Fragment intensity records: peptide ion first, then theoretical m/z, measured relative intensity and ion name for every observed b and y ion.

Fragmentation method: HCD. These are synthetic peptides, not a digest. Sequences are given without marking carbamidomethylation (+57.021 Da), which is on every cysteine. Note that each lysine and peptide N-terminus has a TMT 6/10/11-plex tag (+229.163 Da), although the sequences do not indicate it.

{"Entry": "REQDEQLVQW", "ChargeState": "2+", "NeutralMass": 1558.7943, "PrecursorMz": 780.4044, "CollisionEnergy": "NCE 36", "ions": [[205.097,8,"y1"],[333.156,3,"y2"],[386.271,5,"b1"],[444.225,26,"b5++"],[508.254,100,"b6++"],[515.314,3,"b2"],[564.796,49,"b7++"],[614.330,17,"b8++"],[643.372,2,"b3"],[678.359,8,"b9++"],[758.399,29,"b4"],[887.442,19,"b5"],[1015.501,42,"b6"],[1128.585,36,"b7"],[1227.653,12,"b8"],[1355.712,4,"b9"]]}

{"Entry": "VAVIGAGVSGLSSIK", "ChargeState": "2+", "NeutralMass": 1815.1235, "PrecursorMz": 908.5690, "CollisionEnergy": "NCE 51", "ions": [[329.239,78,"b1"],[376.276,17,"y1"],[400.276,100,"b2"],[489.360,4,"y2"],[499.344,36,"b3"],[576.392,3,"y3"],[612.428,8,"b4"],[663.424,3,"y4"],[669.450,10,"b5"],[740.487,4,"b6"],[797.508,5,"b7"]]}

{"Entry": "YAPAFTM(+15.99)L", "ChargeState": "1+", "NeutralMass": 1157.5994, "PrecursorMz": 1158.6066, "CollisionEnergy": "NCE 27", "ions": [[279.137,2,"y2"],[380.185,6,"y3"],[393.234,31,"b1"],[464.271,100,"b2"],[527.253,4,"y4"],[561.323,5,"b3"],[632.361,33,"b4"],[695.343,54,"y6"],[766.380,24,"y7"],[779.429,45,"b5"],[880.477,32,"b6"],[1027.512,12,"b7"]]}

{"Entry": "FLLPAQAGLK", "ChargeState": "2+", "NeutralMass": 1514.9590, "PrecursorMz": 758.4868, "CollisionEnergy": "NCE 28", "ions": [[376.276,18,"y1"],[377.239,19,"b1"],[457.287,5,"y7++"],[489.360,3,"y2"],[490.323,47,"b2"],[513.829,3,"y8++"],[546.381,9,"y3"],[603.407,100,"b3"],[617.418,9,"y4"],[700.460,2,"b4"],[745.477,5,"y5"],[771.497,3,"b5"],[816.514,3,"y6"],[899.555,3,"b6"],[913.567,65,"y7"],[970.592,3,"b7"],[1026.651,13,"y8"],[1139.735,5,"y9"],[1140.698,5,"b9"]]}

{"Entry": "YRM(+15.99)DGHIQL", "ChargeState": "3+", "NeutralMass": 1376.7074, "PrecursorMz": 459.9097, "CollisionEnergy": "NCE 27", "ions": [[132.102,5,"y1"],[260.160,9,"y2"],[373.245,2,"y3"],[406.202,4,"b4++"],[434.713,2,"b5++"],[503.242,100,"b6++"],[559.784,51,"b7++"],[623.814,10,"b8++"],[1005.477,1,"b6"]]}

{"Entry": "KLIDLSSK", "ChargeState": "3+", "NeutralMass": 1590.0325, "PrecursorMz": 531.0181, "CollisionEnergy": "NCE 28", "ions": [[294.218,5,"b1++"],[350.760,10,"b2++"],[376.276,5,"y1"],[407.302,34,"b3++"],[463.308,7,"y2"],[464.815,100,"b4++"],[521.357,24,"b5++"],[550.340,17,"y3"],[564.873,9,"b6++"],[608.389,5,"b7++"],[663.424,30,"y4"],[778.451,12,"y5"]]}

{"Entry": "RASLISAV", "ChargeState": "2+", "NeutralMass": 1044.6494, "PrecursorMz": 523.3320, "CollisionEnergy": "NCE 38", "ions": [[118.086,31,"y1"],[189.123,34,"y2"],[276.155,7,"y3"],[329.216,31,"b4++"],[385.758,43,"b5++"],[429.274,100,"b6++"],[457.308,2,"b2"],[464.793,51,"b7++"],[544.340,6,"b3"],[657.424,34,"b4"],[770.509,23,"b5"],[857.541,21,"b6"],[928.578,7,"b7"]]}

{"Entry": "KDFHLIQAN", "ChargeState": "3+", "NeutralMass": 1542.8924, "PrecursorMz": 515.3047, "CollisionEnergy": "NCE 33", "ions": [[133.061,18,"y1"],[204.098,7,"y2"],[332.156,3,"y3"],[351.731,10,"b2++"],[425.265,7,"b3++"],[493.795,100,"b4++"],[550.337,69,"b5++"],[606.879,30,"b6++"],[670.908,10,"b7++"],[702.455,1,"b2"],[706.427,2,"b8++"]]}

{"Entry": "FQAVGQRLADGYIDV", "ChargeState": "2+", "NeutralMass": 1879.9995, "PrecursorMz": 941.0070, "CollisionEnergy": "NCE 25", "ions": [[346.197,1,"y3"],[377.239,5,"b1"],[505.297,3,"b2"],[508.796,2,"b7++"],[565.338,1,"b8++"],[566.282,2,"y5"],[576.334,3,"b3"],[600.856,3,"b9++"],[658.370,100,"b10++"],[675.403,5,"b4"],[686.880,1,"b11++"],[768.412,12,"b12++"],[824.954,24,"b13++"],[882.468,72,"b14++"],[1021.531,1,"y9"],[1206.611,2,"y11"],[1305.680,1,"y12"],[1315.732,3,"b10"],[1376.717,2,"y13"],[1504.775,1,"y14"]]}

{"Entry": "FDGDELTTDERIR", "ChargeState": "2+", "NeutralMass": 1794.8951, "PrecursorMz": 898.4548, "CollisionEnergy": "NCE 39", "ions": [[175.119,61,"y1"],[288.203,27,"y2"],[377.239,35,"b1"],[444.304,23,"y3"],[492.266,100,"b2"],[549.287,11,"b3"],[566.801,6,"y9++"],[573.347,60,"y4"],[652.826,15,"y11++"],[664.314,87,"b4"],[754.857,13,"b11++"],[793.357,45,"b5"],[811.399,14,"b12++"],[906.441,21,"b6"],[1007.488,12,"b7"],[1132.596,6,"y9"],[1223.563,22,"b9"]]}

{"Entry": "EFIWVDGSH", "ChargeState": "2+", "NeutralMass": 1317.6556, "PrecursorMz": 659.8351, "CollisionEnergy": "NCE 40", "ions": [[156.077,100,"y1"],[243.109,15,"y2"],[300.130,13,"y3"],[359.213,34,"b1"],[415.157,8,"y4"],[506.281,60,"b2"],[514.226,2,"y5"],[619.365,64,"b3"],[700.305,1,"y6"],[805.445,22,"b4"],[904.513,4,"b5"],[1019.540,9,"b6"],[1076.561,3,"b7"]]}

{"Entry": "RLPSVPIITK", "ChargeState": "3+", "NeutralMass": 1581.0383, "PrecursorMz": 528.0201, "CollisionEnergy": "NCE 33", "ions": [[193.639,3,"b1++"],[239.165,1,"y2++"],[250.181,2,"b2++"],[295.707,2,"y3++"],[342.224,23,"b4++"],[376.276,27,"y1"],[386.271,4,"b1"],[391.758,41,"b5++"],[400.776,49,"y5++"],[440.284,61,"b6++"],[450.310,2,"y6++"],[477.323,100,"y2"],[496.826,73,"b7++"],[553.368,41,"b8++"],[590.407,94,"y3"],[603.892,8,"b9++"],[683.440,6,"b4"],[703.492,19,"y4"],[782.509,32,"b5"],[800.544,32,"y5"],[899.613,1,"y6"],[992.645,7,"b7"],[1083.698,1,"y8"],[1105.729,1,"b8"]]}